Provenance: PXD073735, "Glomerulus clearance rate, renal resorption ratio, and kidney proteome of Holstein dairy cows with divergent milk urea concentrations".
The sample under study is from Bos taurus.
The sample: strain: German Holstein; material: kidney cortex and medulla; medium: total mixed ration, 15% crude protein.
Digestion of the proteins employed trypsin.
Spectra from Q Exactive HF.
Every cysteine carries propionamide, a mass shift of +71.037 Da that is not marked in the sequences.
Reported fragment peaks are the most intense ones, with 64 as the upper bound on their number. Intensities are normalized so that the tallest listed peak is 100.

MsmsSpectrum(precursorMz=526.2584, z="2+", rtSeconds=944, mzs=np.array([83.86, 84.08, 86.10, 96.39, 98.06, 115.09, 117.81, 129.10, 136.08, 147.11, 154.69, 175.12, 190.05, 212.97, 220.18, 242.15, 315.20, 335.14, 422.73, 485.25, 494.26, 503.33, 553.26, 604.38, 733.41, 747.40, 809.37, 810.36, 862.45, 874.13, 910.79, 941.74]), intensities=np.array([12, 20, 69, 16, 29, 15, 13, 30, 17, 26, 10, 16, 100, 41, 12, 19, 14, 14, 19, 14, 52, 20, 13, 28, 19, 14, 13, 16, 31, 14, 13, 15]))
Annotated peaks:
* 190.05 = b1
* 86.10 = L/I immonium
* 494.26 = p-CH4SO^2+
* 862.45 = y7
* 129.10 = y1-H2O
* 604.38 = y5
* 147.11 = y1
* 503.33 = y4
* 84.08 = K-NH3 immonium
* 422.73 = y7-H2O^2+
* 733.41 = y6
Top candidate: [+42.0106]-M[+15.9949]EETSLRK (firm, 99%)
Intensity explained: 55% | Backbone bonds with an ion: 5 of 7 | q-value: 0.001 | Organism: Bos taurus | Neutral mass: 1050.502 Da